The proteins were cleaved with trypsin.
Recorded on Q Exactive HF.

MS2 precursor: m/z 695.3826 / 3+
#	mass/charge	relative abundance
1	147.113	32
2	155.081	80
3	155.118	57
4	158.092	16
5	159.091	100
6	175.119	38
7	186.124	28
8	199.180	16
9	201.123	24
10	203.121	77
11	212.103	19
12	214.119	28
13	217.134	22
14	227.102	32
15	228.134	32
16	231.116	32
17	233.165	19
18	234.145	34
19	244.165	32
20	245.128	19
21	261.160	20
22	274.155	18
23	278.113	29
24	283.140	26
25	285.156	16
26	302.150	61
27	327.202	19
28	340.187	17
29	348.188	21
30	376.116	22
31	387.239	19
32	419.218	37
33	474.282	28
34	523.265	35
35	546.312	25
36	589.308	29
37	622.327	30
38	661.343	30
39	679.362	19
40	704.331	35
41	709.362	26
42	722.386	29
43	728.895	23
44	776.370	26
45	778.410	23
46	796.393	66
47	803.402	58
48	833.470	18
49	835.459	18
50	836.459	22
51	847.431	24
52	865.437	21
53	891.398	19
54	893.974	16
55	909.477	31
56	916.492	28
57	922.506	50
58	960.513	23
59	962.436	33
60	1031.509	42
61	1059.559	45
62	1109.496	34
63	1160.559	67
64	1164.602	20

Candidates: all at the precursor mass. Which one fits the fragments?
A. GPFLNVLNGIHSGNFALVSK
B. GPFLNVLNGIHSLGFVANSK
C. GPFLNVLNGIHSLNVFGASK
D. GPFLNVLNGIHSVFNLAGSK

Candidate B.

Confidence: 99%
Fragment matches: 147.113 -> y1 | 155.081 -> b2 | 234.145 -> y2 | 274.155 -> a3 | 285.156 -> internal LNG | 302.150 -> b3 | 327.202 -> internal LNV | 348.188 -> y3 | 419.218 -> y4 | 722.386 -> y7 | 728.895 -> y14 2+ | 833.470 -> b16 2+ | 835.459 -> y8 | 922.506 -> y9 | 960.513 -> b19-H2O 2+ | 1059.559 -> y10